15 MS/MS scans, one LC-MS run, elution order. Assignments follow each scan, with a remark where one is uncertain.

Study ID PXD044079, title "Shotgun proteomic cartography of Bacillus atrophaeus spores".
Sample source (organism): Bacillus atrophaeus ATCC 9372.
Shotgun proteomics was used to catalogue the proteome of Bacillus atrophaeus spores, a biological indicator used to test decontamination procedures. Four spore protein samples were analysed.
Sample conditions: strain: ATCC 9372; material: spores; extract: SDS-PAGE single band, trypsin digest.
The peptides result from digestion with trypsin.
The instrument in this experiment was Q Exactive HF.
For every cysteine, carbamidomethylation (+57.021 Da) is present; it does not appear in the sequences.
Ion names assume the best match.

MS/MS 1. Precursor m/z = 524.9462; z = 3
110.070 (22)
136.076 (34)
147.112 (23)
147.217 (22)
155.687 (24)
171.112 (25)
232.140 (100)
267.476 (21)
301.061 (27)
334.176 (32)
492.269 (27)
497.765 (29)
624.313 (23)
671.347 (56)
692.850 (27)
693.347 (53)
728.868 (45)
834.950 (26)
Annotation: 232.140: y2, 671.347: y6, 171.112: b2, 334.176: b3, 497.765: y9-17^2, 692.850: y12-18^2, 693.347: y12-17^2, 728.868: y13-17^2, 136.076: imm(Y)
Likeliest peptide: VAYVEPSRRPADGR
ID confidence: 90%
Other candidates: none

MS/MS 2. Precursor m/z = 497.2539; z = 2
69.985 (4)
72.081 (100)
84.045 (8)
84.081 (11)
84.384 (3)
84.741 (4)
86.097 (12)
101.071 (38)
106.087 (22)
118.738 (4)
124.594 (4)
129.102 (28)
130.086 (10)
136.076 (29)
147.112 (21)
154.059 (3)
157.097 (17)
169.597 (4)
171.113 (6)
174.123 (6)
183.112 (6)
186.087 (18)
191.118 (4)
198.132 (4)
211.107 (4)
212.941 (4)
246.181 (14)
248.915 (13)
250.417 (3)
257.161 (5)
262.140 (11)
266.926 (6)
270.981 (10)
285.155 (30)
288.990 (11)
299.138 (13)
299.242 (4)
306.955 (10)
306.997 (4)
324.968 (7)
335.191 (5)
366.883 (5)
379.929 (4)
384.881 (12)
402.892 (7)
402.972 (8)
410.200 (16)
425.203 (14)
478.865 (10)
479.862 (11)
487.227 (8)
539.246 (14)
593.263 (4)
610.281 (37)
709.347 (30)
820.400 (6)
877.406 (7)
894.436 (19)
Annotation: 147.112: y1, 262.140: y2, 425.203: y3, 539.246: y4, 610.281: y5, 709.347: y6, 894.436: y8, 157.097: b2, 285.155: b3, 130.086: y1-17, 410.200: y7-18^2, 877.406: y8-17, 129.102: a2, 257.161: a3, 171.113: internal-VA, 186.087: internal-GQ, 72.081: imm(V), 84.045: imm(Q-17), 84.081: imm(K-17), 101.071: imm(Q), 136.076: imm(Y)
Likeliest peptide: VGQVANYDK
ID confidence: 99%
Other candidates: none

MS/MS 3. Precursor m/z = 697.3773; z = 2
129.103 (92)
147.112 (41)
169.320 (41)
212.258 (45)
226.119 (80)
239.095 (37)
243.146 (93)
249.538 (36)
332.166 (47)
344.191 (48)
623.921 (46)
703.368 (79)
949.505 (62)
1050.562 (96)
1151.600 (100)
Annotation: 147.112: y1, 703.368: y8, 949.505: y10, 1050.562: y11, 1151.600: y12, 243.146: b2, 344.191: b3, 129.103: y1-18, 226.119: b2-17
Likeliest peptide: NKTTVFAGQSGVGK
ID confidence: 90%
Other candidates: none

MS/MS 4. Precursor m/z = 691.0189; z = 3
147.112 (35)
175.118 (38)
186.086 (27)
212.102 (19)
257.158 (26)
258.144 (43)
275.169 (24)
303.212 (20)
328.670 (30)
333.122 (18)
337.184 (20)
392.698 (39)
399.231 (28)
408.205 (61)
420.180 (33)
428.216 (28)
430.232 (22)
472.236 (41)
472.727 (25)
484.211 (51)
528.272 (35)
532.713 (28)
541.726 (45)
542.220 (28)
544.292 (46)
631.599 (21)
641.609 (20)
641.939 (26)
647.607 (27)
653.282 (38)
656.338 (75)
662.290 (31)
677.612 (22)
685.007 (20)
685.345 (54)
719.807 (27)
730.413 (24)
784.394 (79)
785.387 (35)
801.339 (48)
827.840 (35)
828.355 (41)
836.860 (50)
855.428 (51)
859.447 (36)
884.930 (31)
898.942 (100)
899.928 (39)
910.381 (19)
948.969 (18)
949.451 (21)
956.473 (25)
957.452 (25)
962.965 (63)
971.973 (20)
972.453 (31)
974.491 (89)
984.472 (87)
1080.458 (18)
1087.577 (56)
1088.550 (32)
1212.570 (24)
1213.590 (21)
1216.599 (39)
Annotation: 147.112: y1, 275.169: y2, 730.413: y6, 859.447: y7, 430.232: y7^2, 974.491: y8, 1087.577: y9, 544.292: y9^2, 1216.599: y10, 399.231: b3, 528.272: b4, 656.338: b5, 328.670: b5^2, 784.394: b6, 392.698: b6^2, 855.428: b7, 428.216: b7^2, 984.472: b8, 1212.570: b10, 898.942: b15^2, 962.965: b16^2, 257.158: y2-18, 258.144: y2-17, 956.473: y8-18, 957.452: y8-17, 948.969: y16-18^2, 949.451: y16-17^2, 685.007: parent-18^3, 685.345: parent-17^3
Likeliest peptide: RIEEQQAELDEIRGEQK
ID confidence: 99%
Other candidates: none

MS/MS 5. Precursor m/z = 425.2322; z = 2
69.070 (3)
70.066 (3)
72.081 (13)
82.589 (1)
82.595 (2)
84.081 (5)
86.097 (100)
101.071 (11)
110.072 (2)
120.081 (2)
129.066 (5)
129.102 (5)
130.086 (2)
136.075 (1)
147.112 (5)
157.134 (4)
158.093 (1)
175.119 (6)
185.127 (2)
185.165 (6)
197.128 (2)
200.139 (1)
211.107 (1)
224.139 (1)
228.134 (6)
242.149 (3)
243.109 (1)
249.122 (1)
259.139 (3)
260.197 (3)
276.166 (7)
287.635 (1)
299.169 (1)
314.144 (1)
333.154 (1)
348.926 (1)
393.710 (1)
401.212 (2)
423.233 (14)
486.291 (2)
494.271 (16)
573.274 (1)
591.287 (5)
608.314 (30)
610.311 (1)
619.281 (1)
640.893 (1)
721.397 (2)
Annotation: 175.119: y1, 276.166: y2, 423.233: y3, 494.271: y4, 608.314: y5, 721.397: y6, 129.066: b2, 242.149: b3, 158.093: y1-17, 259.139: y2-17, 591.287: y5-17, 224.139: b3-18, 101.071: a2, 157.134: internal-AI-28, 185.127: internal-AI, 200.139: internal-IN-28, 228.134: internal-IN, 249.122: internal-FT, 299.169: internal-AIN, 333.154: internal-NAF, 86.097: imm(L/I), 120.081: imm(F)
Likeliest peptide: GAINAFTR
ID confidence: 99%
Other candidates: none

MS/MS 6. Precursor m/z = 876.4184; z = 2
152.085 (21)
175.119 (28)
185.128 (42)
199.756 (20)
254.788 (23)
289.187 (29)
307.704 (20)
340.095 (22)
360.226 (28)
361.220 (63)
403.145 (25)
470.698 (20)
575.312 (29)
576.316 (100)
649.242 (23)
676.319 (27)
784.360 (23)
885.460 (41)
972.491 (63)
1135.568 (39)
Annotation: 289.187: y3, 360.226: y4, 885.460: y9, 972.491: y10, 1135.568: y11, 676.319: y13^2, 784.360: y15^2, 185.128: b2, 403.145: internal-ASED
Likeliest peptide: IASEDTYSSHMAVAAAK
ID confidence: 90%
Other candidates: none

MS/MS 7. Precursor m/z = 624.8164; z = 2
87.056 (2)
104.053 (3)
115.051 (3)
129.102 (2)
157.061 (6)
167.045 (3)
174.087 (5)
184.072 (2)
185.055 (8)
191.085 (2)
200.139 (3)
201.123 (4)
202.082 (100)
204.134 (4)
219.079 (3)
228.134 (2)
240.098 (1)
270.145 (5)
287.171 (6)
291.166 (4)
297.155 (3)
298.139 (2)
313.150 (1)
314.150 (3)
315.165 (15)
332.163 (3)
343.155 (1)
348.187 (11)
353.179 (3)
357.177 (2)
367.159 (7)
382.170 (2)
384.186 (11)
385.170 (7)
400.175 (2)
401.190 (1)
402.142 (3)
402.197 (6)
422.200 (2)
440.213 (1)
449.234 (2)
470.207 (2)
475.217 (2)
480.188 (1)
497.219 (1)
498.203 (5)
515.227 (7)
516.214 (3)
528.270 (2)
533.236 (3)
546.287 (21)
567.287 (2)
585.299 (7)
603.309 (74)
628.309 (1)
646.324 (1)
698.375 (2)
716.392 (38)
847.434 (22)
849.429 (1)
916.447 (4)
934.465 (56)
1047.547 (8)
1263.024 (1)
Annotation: 204.134: y2, 291.166: y3, 348.187: y4, 449.234: y5, 546.287: y6, 603.309: y7, 716.392: y8, 847.434: y9, 934.465: y10, 1047.547: y11, 202.082: b2, 315.165: b3, 402.197: b4, 533.236: b5, 646.324: b6, 129.102: y1-18, 585.299: y7-18, 698.375: y8-18, 916.447: y10-18, 184.072: b2-18, 185.055: b2-17, 297.155: b3-18, 298.139: b3-17, 384.186: b4-18, 385.170: b4-17, 515.227: b5-18, 516.214: b5-17, 628.309: b6-18, 174.087: a2, 287.171: a3, 191.085: internal-SM-28, 200.139: internal-NI-28, 201.123: internal-IS, 219.079: internal-SM, 228.134: internal-NI, 313.150: internal-GPTG, 314.150: internal-ISM-18, 332.163: internal-ISM, 87.056: imm(N), 104.053: imm(M)
Likeliest peptide: SNISMIGPTGSGK
ID confidence: 99%
Other candidates: none

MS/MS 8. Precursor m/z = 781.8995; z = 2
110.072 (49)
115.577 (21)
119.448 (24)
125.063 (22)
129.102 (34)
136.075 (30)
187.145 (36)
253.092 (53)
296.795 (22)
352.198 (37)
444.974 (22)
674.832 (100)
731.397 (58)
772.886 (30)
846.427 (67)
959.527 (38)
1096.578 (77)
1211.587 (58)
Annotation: 731.397: y7, 846.427: y8, 959.527: y9, 1096.578: y10, 1211.587: y11, 674.832: y12^2, 352.198: b3, 187.145: a2, 772.886: parent-18^2, 253.092: internal-HD, 110.072: imm(H)
Likeliest peptide: TIHDHIDLSEVAGR
ID confidence: 90%
Other candidates: none

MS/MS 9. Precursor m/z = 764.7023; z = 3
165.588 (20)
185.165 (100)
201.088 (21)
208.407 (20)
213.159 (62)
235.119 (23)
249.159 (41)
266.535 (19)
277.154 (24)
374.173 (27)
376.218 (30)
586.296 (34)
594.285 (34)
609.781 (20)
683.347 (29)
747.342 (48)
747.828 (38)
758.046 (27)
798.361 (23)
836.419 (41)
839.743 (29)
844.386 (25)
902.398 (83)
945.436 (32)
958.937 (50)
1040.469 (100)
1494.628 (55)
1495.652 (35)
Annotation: 594.285: y6, 844.386: y8, 945.436: y9, 1494.628: y14, 747.828: y14^2, 902.398: y17^2, 1040.469: y19^2, 213.159: b2, 376.218: b3, 958.937: b17^2, 185.165: a2, 201.088: internal-EA, 235.119: internal-HP, 249.159: internal-LY-28, 277.154: internal-LY
Likeliest peptide: VLYITAHPHDEATSYSMATGK
ID confidence: 90%
Other candidates: none

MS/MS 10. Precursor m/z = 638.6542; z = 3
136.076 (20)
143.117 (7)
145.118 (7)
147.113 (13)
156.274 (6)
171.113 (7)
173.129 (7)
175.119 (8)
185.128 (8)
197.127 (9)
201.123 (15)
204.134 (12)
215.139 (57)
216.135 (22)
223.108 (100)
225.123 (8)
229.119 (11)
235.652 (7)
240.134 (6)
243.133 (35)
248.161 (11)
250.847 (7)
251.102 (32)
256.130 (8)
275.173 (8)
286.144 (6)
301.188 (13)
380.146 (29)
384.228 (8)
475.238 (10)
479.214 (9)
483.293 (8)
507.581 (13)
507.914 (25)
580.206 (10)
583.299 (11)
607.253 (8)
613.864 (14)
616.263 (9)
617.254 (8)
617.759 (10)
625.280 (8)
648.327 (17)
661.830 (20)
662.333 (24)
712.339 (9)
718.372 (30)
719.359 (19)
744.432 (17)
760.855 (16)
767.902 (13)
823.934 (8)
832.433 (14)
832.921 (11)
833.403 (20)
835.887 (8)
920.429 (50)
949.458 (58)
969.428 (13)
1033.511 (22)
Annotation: 147.113: y1, 204.134: y2, 275.173: y3, 949.458: y9, 475.238: y9^2, 661.830: y13^2, 718.372: y14^2, 767.902: y15^2, 832.433: y16^2, 251.102: b2, 380.146: b3, 479.214: b4, 223.108: a2, 136.076: imm(Y), 662.333: y13^2 isotope
Likeliest peptide: SYEVLASSKPYGEEVAGK
ID confidence: 90%
Other candidates: none

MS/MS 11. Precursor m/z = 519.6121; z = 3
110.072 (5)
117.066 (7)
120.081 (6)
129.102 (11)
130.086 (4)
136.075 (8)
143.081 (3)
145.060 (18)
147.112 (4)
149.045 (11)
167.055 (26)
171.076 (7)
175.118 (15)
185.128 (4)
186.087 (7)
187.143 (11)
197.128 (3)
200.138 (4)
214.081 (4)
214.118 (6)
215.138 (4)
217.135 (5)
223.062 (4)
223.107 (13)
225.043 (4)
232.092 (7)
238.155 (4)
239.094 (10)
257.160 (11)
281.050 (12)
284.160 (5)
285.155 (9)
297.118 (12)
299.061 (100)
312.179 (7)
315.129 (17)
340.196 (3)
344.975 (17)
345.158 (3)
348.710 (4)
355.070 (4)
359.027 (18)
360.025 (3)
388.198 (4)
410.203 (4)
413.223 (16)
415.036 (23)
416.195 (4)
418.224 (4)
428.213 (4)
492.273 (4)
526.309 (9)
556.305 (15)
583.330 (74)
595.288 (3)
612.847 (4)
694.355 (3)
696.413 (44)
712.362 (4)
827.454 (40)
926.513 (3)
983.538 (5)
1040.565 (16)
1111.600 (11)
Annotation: 175.118: y1, 312.179: y2, 413.223: y3, 526.309: y4, 583.330: y5, 696.413: y6, 348.710: y6^2, 827.454: y7, 926.513: y8, 983.538: y9, 492.273: y9^2, 1040.565: y10, 1111.600: y11, 556.305: y11^2, 612.847: y12^2, 145.060: b2, 232.092: b3, 340.196: y6-17^2, 214.081: b3-18, 315.129: b4-18, 428.213: b5-18, 712.362: b9-18, 117.066: a2, 185.128: internal-IA, 186.087: internal-AGG, 187.143: internal-TI-28, 197.128: internal-TI-18, 214.118: internal-GGV, 215.138: internal-TI, 285.155: internal-AGGV, 345.158: internal-GGVM, 110.072: imm(H)
Likeliest peptide: SGSTIAGGVMLGLTHR
ID confidence: 99%
Other candidates: none

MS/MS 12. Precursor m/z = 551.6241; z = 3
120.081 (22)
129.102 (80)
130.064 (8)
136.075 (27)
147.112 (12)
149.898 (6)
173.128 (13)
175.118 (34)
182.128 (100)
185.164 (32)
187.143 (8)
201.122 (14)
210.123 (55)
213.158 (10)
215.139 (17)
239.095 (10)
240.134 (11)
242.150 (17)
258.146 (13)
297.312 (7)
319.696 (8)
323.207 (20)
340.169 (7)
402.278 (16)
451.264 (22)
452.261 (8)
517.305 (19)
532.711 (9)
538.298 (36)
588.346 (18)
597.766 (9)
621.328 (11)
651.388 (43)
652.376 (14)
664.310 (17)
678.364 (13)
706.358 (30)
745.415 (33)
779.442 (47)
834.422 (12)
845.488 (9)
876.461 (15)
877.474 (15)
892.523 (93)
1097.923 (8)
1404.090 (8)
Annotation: 147.112: y1, 706.358: y6, 876.461: y8, 664.310: b5, 834.422: b7, 129.102: y1-18, 120.081: imm(F)
Likeliest peptide: KMFEQLGITDETLK
ID confidence: 90%
Other candidates: none

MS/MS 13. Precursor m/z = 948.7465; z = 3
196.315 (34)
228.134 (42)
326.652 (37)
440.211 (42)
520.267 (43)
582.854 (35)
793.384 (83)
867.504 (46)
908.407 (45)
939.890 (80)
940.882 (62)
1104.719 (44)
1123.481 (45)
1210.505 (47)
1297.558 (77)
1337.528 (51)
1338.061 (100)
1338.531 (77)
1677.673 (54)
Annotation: 793.384: y6, 908.407: y7, 1297.558: y11, 228.134: b3, 440.211: b5-18
Likeliest peptide: AVGTEQSGEHTATYDSSSQDWSEMLK
ID confidence: 60%
Other candidates: anything else (prob. 40%)

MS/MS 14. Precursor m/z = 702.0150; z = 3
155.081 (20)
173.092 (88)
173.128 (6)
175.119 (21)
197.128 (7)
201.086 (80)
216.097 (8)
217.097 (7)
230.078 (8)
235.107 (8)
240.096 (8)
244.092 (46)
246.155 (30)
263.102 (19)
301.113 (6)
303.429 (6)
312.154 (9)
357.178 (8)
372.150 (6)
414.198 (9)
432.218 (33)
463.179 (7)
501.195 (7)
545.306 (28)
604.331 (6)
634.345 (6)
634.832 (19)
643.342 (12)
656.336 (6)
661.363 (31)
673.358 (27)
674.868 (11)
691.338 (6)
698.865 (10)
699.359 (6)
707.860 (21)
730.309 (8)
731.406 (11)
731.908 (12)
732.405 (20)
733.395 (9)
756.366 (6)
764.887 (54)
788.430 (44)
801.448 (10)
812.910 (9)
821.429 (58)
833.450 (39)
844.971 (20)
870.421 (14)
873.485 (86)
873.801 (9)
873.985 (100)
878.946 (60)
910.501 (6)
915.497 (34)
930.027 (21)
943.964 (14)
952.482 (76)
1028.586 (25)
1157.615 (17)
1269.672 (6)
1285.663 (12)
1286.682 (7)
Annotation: 175.119: y1, 246.155: y2, 432.218: y4, 545.306: y5, 673.358: y6, 801.448: y7, 915.497: y8, 1028.586: y9, 1157.615: y10, 1285.663: y11, 643.342: y11^2, 707.860: y12^2, 764.887: y13^2, 821.429: y14^2, 878.946: y15^2, 952.482: y16^2, 201.086: b2, 463.179: b4, 656.336: y6-17, 634.345: y11-18^2, 634.832: y11-17^2, 698.865: y12-18^2, 699.359: y12-17^2, 756.366: y13-17^2, 812.910: y14-17^2, 870.421: y15-17^2, 943.964: y16-17^2, 173.092: a2, 235.107: internal-FD-28, 263.102: internal-FD, 372.150: internal-NEQ, 501.195: internal-NEQE
Likeliest peptide: AEFDLNEQEINKQLGEAR
ID confidence: 99%
Other candidates: none
Looks chimeric with: GGELGINIRYPVTAGSQTIR, charge 3, m/z 701.38; its peaks: 244.092: b3, 357.178: b4, 414.198: b5, 661.363: y6, 833.450: y8

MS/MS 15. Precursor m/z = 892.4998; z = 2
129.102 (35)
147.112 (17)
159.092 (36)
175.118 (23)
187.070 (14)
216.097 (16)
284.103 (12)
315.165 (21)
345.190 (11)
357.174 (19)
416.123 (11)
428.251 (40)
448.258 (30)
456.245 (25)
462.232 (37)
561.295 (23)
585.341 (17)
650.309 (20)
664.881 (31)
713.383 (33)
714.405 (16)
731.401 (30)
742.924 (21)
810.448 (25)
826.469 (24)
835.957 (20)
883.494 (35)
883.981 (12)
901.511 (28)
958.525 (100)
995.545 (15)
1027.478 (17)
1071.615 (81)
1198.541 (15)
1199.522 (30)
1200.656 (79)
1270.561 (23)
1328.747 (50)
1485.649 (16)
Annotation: 175.118: y1, 462.232: y4, 561.295: y5, 731.401: y7, 901.511: y9, 958.525: y10, 1071.615: y11, 1200.656: y12, 1328.747: y13, 664.881: y13^2, 714.405: y14^2, 742.924: y15^2, 835.957: y17^2, 357.174: b4, 456.245: b5, 713.383: b7, 826.469: b8, 883.494: b9, 428.251: a5, 883.981: parent-17^2, 187.070: internal-GE
Likeliest peptide: LGEGVKELGGLAVVGTER
ID confidence: 99%
Other candidates: none